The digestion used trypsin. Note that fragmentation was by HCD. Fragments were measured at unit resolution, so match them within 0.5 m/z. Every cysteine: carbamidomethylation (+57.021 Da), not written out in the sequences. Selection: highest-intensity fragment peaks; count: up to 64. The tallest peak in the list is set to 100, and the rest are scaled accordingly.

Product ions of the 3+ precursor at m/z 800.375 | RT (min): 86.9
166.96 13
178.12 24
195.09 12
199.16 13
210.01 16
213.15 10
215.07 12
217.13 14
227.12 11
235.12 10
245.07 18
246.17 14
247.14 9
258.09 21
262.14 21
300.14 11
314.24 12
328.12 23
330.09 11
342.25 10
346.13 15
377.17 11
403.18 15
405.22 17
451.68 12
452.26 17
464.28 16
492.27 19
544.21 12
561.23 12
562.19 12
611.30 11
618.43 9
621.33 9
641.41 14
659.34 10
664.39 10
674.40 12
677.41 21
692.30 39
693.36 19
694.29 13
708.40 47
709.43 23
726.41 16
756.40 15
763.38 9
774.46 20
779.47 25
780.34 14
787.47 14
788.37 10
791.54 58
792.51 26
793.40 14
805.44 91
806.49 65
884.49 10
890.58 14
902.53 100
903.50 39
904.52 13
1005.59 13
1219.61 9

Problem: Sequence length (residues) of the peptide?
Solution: Number of residues: 21.

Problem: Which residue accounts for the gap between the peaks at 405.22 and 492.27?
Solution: The peaks are 87.05 apart, matching serine (S) with residue mass 87.03.

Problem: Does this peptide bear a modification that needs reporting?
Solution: No, nothing to report.

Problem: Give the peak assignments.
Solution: 262.14 -> y2; 377.17 -> y3; 464.28 -> y4; 611.30 -> y5; 708.40 -> y6; 805.44 -> y7; 902.53 -> y8; 258.09 -> b2; 405.22 -> b3; 492.27 -> b4; 692.30 -> b6; 791.54 -> b7; 890.58 -> b8; 1005.59 -> b9; 618.43 -> b11^2; 787.47 -> y7-H2O; 884.49 -> y8-H2O; 561.23 -> b5-H2O; 674.40 -> b6-H2O; 664.39 -> a6; 693.36 -> b6 M+1; 709.43 -> y6 M+1; 792.51 -> b7 M+1; 903.50 -> y8 M+1

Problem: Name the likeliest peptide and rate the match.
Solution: {"PCFSSLVVDETYVPPPFSDDK": "near certain"}

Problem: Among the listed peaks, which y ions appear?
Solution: y2, y3, y4, y5, y6, y7 and y8.